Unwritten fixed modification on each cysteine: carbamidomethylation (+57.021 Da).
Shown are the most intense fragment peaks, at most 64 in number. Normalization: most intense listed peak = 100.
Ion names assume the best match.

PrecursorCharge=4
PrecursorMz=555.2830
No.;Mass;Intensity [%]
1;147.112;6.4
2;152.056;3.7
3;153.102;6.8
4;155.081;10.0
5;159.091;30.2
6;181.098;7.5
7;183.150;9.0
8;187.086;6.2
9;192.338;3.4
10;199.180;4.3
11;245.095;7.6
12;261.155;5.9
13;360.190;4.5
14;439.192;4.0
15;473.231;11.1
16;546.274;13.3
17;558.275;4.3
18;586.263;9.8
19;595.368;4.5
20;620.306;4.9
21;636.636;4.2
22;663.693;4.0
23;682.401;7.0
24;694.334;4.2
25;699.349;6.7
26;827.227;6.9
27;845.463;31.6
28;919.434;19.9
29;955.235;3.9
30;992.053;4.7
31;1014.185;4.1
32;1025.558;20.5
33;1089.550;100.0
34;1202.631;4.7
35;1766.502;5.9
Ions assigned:
595.368	y5
682.401	y6
845.463	y7
1089.550	y9
1202.631	y10
439.192	b4
586.263	b5
699.349	b6
919.434	b8
1025.558	y9-CH4SO
155.081	internal GP
245.095	internal PM[Oxidation]
Likeliest peptide: DVSHFLYGPLPM[Oxidation]YSVHALR (confidence 98%)
Modified residues: oxidation on M12; Formula: C103H152N26O27S; Theoretical neutral mass: 2217.1041 Da; Precursor mass error: -0.5 ppm; Intensity explained: 59%; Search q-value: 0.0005; Protein's organism: Caenorhabditis elegans

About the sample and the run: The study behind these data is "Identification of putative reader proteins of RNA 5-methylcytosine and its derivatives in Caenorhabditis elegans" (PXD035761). Organism of origin: Caenorhabditis elegans. Recorded for this sample: material: whole worm lysate, RNA bait pulldown; time: gravid adult; medium: NGM plates with E. coli HB101. Digestion enzyme: trypsin. Measured on Q Exactive. Note that fragments of known charge are reported as if singly charged.